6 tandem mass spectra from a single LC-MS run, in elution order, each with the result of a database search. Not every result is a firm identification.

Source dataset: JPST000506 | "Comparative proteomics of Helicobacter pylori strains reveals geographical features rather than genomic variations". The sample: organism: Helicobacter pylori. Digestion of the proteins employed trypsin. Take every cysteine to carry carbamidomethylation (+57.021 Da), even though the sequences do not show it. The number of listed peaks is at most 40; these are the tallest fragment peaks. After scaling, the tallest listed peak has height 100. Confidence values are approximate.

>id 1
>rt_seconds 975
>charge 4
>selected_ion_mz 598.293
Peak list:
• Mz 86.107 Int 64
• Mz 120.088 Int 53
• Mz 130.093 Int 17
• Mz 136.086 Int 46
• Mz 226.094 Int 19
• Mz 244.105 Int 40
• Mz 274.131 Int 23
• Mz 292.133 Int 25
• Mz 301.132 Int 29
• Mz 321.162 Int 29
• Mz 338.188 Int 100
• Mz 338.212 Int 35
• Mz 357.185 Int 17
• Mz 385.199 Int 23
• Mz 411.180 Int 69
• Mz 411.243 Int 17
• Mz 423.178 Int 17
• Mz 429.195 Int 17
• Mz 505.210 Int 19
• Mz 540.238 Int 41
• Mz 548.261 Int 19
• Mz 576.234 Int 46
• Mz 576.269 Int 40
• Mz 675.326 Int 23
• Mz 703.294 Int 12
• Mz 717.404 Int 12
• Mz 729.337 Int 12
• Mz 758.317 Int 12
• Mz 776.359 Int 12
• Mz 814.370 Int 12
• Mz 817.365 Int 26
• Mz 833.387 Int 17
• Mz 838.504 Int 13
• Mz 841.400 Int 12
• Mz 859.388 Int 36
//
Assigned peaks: y2 at 338.19, b3-H2O at 411.18, y4 at 540.24, b2 at 301.13, y2-NH3 at 321.16, b5 at 675.33, b3 at 429.20, y5 at 703.29, b6 at 776.36
Peptide call: HYQFVTTINEILNNYSDYR
How sure: probable
From protein: Sensor histidine kinase ArsS (arsS, O24972) | Taxon: Helicobacter pylori

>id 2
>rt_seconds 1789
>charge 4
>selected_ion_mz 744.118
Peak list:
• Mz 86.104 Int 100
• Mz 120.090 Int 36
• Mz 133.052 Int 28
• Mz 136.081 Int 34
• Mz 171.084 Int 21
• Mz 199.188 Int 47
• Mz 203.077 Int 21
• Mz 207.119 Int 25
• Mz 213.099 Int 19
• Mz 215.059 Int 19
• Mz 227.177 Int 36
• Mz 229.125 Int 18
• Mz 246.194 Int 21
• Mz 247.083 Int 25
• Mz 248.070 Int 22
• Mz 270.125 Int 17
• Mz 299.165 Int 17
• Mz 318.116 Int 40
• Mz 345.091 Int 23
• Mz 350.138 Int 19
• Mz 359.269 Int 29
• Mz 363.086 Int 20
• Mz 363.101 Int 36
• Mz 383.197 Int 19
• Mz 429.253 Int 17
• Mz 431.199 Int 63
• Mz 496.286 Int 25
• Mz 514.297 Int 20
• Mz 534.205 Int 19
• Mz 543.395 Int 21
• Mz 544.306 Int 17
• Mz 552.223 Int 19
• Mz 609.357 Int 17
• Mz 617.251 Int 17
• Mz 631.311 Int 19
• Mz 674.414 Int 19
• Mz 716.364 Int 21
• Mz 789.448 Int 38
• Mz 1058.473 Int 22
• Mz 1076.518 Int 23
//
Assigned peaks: int DMAL at 431.20, int DMA at 318.12, y7 at 789.45, b2 at 227.18, int CSD at 363.10, y3 at 359.27, b5-H2O at 496.29, b10 at 1076.52, int CSD-H2O at 345.09, y5 at 543.40, b5 at 514.30, y6 at 674.41, int SFD at 350.14, b6-H2O at 609.36, int MALI at 429.25
Peptide call: LLGETLGYDNIACSDIGGTSFDMALIVK
How sure: probable

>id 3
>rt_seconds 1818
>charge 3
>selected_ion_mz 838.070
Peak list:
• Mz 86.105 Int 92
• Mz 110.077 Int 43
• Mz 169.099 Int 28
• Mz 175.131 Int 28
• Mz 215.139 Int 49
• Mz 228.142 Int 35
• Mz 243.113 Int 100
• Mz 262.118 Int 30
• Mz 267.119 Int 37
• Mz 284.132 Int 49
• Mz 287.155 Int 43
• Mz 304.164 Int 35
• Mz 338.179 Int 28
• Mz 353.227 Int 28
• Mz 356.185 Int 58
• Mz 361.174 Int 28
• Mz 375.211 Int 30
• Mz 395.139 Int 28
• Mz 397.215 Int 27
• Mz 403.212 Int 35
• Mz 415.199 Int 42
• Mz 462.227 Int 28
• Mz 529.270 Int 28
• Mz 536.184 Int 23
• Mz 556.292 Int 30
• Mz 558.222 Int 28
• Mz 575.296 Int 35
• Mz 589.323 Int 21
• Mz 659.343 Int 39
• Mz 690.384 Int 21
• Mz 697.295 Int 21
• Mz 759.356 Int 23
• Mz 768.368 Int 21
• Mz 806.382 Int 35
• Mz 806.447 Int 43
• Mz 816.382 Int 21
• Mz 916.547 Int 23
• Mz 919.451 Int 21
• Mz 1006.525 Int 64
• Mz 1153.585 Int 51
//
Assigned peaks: b3 at 243.11, y8 at 1006.53, b4 at 356.19, y9 at 1153.59, y3-NH3 at 415.20, y5 at 659.34, y2 at 304.16, b4-H2O at 338.18, b8 at 816.38
Peptide call: NGALISMENGEATAFSLFNIQER
How sure: probable
From protein: Large ribosomal subunit assembly factor BipA (bipA, O25225) | Taxon: Helicobacter pylori

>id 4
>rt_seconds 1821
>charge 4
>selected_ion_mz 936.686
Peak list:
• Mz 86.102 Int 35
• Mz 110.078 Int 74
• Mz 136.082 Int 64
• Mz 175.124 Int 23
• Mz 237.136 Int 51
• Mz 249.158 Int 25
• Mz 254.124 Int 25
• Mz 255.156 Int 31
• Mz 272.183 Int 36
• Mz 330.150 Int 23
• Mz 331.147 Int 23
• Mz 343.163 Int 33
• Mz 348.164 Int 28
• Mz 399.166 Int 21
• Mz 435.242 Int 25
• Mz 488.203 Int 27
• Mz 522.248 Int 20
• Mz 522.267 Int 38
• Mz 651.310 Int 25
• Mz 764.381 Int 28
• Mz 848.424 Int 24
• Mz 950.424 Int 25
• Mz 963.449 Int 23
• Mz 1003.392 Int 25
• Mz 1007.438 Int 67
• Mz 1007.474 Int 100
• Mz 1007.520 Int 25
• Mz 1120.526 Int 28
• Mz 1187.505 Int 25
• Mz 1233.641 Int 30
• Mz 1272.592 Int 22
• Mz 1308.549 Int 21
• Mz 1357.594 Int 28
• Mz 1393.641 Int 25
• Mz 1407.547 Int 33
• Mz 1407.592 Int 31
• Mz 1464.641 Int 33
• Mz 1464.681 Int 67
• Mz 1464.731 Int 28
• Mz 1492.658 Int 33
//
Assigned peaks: y9 at 1007.47, y4 at 522.27, b14-H2O at 1492.66, b4-H2O at 343.16, y11 at 1233.64, y6 at 764.38, y13 at 1464.73, y5 at 651.31, y3 at 435.24
Peptide call: ASTTYIATDEDREGEAIGYHVACLIGGELESYPR
How sure: possible

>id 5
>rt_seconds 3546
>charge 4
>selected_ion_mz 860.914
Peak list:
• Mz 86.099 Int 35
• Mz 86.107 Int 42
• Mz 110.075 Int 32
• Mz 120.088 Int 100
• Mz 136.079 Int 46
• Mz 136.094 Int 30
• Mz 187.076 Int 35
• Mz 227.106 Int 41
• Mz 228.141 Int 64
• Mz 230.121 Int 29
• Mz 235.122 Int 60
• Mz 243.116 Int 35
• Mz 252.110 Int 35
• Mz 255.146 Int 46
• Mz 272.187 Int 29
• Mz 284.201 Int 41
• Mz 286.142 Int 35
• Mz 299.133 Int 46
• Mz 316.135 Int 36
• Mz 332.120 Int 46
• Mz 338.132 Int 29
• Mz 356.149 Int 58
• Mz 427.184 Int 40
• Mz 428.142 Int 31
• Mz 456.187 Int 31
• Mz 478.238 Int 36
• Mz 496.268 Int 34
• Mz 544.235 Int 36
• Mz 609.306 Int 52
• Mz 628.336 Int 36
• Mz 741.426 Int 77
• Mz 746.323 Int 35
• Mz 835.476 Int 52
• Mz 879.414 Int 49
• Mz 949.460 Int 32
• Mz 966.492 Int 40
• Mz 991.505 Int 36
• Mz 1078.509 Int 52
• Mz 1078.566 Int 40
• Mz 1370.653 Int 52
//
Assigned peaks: y6 at 741.43, y11 at 1370.65, y2-NH3 at 255.15, y9 at 1078.57, y8 at 991.51, y5 at 628.34, y8^2+ at 496.27
Peptide call: AQIGEWEEVVIAPEEAYGVYESSYLQEVPR
How sure: possible

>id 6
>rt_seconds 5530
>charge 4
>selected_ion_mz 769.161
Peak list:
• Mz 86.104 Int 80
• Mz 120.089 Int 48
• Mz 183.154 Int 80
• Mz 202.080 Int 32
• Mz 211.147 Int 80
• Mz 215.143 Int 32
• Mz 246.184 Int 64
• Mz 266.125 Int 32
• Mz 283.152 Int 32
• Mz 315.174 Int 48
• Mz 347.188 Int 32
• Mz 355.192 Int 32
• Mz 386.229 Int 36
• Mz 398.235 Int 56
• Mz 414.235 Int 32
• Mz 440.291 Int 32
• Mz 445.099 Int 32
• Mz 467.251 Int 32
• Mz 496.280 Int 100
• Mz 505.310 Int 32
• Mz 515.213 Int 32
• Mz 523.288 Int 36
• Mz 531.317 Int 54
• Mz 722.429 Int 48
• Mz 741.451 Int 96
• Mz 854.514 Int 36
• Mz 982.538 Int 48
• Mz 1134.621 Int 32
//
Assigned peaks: int PIVAD at 496.28, y7 at 741.45, y2 at 246.18, y5 at 531.32, b9-H2O at 722.43, b3 at 202.08, b5 at 414.24
Peptide call: SGGIVIGGVIAPIFFATCEDSGALPIVADVK
How sure: possible